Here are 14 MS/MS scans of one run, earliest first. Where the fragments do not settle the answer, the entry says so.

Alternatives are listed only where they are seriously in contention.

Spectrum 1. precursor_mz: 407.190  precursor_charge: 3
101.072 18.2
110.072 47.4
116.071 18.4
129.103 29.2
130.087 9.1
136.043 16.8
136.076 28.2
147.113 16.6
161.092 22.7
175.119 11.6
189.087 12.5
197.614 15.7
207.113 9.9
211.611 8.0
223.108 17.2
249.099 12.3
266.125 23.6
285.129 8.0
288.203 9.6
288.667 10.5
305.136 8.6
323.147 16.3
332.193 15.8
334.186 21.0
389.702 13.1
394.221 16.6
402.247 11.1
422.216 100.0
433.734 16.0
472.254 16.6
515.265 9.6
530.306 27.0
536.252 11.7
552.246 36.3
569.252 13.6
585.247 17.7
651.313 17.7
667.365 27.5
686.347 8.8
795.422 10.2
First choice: EKGTDEADQAR (40%); or none of these (60%)
Fragment annotation:
y1 175.12
b5 2+ 266.13
imm Q 101.07
Probably co-isolated: TSYAQHQQVR, 3+, precursor 406.54. Ions: b2 189.09, y3 402.25, y4 530.31, y5 667.37, y6 795.42

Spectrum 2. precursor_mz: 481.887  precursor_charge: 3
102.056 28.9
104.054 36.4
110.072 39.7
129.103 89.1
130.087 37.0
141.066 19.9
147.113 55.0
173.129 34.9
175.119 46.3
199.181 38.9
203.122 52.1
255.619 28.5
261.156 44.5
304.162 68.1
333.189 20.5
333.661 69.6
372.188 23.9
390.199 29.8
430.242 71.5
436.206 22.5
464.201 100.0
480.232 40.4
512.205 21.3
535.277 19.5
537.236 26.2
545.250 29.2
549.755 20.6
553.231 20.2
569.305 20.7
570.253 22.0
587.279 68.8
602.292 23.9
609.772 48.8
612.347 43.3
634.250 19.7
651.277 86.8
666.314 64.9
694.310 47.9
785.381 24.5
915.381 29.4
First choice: none found

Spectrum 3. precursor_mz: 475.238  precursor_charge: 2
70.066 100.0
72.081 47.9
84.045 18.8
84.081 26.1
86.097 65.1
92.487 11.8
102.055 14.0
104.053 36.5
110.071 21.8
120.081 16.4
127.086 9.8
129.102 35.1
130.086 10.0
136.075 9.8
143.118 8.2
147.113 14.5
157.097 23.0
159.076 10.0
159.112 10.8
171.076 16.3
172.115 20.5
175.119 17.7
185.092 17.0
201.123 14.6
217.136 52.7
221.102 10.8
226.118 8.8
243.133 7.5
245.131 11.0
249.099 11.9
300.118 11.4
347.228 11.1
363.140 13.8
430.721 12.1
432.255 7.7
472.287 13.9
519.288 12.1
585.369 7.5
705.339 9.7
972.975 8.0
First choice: MLESNIDK (25%); or none of these (75%)
Fragment annotation:
y1 147.11
y6 705.34
b2 245.13
y1-H2O 129.10
y1-NH3 130.09
a2 217.14
imm E-H2O 84.05
imm K-NH3 84.08
imm L/I 86.10
imm E 102.06
imm M 104.05

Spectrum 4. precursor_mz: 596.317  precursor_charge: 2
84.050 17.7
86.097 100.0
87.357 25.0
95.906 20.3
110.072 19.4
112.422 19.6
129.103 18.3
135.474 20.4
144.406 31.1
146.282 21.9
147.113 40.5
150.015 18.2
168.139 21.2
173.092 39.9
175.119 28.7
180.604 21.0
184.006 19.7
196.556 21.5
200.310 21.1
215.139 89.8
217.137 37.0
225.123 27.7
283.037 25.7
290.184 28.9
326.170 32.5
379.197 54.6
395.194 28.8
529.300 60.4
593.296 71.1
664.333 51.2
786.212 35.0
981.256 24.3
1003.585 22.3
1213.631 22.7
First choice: not identified

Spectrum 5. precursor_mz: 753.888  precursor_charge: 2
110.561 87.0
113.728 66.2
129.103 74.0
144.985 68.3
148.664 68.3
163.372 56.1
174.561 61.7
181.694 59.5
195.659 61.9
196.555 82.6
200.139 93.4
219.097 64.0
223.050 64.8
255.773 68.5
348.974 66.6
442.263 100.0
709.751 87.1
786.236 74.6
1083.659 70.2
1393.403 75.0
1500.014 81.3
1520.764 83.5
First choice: KALEDM[Oxidation]TELLAEK (30%); or none of these (70%)
Fragment annotation:
b2 200.14
b4 442.26
y1-H2O 129.10

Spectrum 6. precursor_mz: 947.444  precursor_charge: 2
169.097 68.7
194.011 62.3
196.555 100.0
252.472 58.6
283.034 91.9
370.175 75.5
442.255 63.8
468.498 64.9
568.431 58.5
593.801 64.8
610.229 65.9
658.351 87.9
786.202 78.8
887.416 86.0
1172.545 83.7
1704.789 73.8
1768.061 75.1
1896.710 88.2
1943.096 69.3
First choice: none found

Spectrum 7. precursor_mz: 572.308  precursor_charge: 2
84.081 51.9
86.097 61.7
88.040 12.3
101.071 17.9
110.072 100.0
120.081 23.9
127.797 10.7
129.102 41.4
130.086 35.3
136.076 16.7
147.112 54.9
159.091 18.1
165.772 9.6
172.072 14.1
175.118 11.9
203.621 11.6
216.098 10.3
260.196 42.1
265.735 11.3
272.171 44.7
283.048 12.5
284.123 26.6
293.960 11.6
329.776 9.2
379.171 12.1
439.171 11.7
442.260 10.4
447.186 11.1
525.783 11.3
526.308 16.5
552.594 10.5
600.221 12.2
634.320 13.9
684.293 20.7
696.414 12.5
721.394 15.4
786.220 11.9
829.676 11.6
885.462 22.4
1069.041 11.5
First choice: none found

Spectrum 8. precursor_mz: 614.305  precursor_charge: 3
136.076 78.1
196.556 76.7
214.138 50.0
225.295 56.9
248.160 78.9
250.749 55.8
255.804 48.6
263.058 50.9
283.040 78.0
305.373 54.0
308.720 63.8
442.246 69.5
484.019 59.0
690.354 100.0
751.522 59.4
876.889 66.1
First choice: SIRDFAHSSFQM[Oxidation]GLTK (60%); or none of these (40%)
Fragment annotation:
y2 248.16
b6 690.35

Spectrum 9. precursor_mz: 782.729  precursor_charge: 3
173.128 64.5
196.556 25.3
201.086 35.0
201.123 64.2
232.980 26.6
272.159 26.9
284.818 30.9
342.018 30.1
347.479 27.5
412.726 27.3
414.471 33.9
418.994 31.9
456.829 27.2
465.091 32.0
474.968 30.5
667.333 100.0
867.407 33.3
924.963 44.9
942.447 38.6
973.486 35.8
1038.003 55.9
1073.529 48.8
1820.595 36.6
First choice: SLAEVLVEGDHRGHYSHGLNR (90%)
Modified residues: none | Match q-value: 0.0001
Fragment annotation:
y11 2+ 667.33
y15 2+ 867.41
y17 2+ 973.49
y18 2+ 1038.00
y19 2+ 1073.53
b2 201.12
b3 272.16
a2 173.13
int(AE) 201.09

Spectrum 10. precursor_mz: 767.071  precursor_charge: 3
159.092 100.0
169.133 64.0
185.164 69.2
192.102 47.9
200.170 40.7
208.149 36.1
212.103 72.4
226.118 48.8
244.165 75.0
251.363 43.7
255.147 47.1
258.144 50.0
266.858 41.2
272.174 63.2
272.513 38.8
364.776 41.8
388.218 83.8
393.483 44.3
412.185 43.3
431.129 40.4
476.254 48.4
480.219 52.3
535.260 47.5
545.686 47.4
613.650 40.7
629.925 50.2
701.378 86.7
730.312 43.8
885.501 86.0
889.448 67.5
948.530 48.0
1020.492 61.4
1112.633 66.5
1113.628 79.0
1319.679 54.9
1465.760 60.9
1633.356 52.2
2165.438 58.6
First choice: no peptide assigned

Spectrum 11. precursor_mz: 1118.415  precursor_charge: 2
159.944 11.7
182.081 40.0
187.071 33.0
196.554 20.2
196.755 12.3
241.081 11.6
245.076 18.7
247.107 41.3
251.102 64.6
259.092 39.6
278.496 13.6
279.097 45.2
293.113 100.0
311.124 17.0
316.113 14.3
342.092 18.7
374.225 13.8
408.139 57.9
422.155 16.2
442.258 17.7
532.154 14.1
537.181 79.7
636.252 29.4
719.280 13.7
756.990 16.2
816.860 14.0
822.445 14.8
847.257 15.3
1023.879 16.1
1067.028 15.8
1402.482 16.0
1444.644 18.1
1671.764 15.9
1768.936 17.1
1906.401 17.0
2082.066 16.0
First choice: DYEEVGADSLGDEDDEGEEY (90%)
Modified residues: none | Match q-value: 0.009
Fragment annotation:
y1 182.08
y2 311.12
b2 279.10
b3 408.14
b4 537.18
b5 636.25
y2-H2O 293.11
y3-H2O 422.16
a2 251.10
int(AD) 187.07
int(EE-H2O) 241.08
int(DE) 245.08
int(EE) 259.09
int(EGE) 316.11

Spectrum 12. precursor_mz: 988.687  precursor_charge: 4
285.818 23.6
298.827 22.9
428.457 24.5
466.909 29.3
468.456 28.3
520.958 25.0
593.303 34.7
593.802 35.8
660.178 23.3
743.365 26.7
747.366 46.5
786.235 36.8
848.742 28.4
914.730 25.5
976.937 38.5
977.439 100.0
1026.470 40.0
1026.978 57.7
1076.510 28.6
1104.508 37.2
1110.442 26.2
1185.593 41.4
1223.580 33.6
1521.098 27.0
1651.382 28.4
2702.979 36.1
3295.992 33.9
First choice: unknown

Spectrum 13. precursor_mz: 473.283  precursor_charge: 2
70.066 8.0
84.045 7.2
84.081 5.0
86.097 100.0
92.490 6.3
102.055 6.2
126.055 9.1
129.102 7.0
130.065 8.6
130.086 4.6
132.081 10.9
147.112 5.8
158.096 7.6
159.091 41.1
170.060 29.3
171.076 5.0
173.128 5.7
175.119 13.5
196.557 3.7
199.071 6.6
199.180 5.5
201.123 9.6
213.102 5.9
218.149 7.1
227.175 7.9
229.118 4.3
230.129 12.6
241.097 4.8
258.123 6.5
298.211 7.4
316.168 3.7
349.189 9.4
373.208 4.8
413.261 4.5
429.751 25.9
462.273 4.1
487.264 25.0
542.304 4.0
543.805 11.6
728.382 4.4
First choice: WALLLMAK (99%)
Modified residues: none | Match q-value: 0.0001
Fragment annotation:
y1 147.11
y2 218.15
y3 349.19
y4 462.27
b2 258.12
y1-H2O 129.10
y1-NH3 130.09
y2-NH3 201.12
a2 230.13
int(LL-CO) 199.18
int(LL) 227.18
int(ALL) 298.21
int(LMA) 316.17
imm K-NH3 84.08
imm L/I 86.10
imm W 159.09

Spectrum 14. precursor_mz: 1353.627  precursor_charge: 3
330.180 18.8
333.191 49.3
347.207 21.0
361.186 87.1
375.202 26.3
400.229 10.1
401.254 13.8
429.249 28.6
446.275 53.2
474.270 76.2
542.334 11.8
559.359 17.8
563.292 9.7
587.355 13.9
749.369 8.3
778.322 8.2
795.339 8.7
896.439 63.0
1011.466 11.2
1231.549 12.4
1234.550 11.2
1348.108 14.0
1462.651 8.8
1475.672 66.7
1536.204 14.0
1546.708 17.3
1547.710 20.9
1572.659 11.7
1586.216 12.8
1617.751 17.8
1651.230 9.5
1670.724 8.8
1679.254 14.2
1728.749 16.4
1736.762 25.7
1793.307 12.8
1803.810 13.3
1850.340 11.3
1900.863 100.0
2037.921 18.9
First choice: GGFVLLDGETFEVVENWEHPGEAAPFGYDFWYQPR (99%)
Modified residues: none | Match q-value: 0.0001
Fragment annotation:
y3 400.23
y4 563.29
y5 749.37
y6 896.44
y7 1011.47
y9 1231.55
y11 1475.67
y12 1546.71
y13 1617.75
y15 1803.81
y16 1900.86
y17 2037.92
y22 2+ 1348.11
y26 2+ 1586.22
y28 2+ 1679.25
y29 2+ 1736.76
y30 2+ 1793.31
b4 361.19
b5 474.27
b6 587.36
y28-NH3 2+ 1670.72
a4 333.19
a5 446.28
a6 559.36
y12 M+1 1547.71

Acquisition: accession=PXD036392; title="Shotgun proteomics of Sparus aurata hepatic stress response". organism=Sparus aurata. The sample: material: liver; trial: overcrowding; time: 54 days. The peptides result from digestion with trypsin. MS/MS acquired on Q Exactive.